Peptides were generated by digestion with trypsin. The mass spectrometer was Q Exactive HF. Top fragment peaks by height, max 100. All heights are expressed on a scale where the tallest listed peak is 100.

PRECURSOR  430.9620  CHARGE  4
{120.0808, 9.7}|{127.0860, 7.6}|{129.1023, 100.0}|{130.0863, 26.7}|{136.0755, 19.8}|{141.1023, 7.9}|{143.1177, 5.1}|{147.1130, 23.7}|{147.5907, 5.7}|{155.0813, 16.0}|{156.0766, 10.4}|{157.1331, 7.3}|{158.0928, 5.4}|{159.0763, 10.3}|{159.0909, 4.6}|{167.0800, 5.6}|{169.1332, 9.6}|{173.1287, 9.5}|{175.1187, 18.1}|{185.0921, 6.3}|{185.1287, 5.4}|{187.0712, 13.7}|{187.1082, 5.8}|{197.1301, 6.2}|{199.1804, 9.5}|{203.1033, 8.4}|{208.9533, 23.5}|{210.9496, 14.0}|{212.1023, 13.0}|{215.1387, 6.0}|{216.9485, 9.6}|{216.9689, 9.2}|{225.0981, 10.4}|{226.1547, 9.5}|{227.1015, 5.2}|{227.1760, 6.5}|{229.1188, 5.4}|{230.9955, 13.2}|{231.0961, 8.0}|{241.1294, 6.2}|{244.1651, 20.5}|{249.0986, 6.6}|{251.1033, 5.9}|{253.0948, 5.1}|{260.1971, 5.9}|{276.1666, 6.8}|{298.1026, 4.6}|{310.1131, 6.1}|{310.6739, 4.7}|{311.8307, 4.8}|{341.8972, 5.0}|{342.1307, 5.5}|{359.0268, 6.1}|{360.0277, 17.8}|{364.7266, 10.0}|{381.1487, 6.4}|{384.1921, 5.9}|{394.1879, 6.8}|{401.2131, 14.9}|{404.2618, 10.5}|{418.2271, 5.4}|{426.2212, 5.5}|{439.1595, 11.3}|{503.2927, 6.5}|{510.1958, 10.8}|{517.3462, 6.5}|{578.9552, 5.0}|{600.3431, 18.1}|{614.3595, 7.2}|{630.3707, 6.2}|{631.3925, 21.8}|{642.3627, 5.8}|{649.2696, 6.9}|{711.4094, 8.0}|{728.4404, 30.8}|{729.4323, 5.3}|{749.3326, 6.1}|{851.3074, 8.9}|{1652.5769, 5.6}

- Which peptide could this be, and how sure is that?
  AGDHEPEDAAPNITRK - very high, 99%

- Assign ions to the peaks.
  147.11: y1
404.26: y3
517.35: y4
631.39: y5
728.44: y6
364.73: y6++
381.15: b4
510.20: b5
851.31: b8
129.10: y1-H2O
130.09: y1-NH3
614.36: y5-NH3
711.41: y6-NH3
310.11: GDH internal
342.13: PED internal
439.16: GDHE internal

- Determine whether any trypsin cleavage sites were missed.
  1, after R15.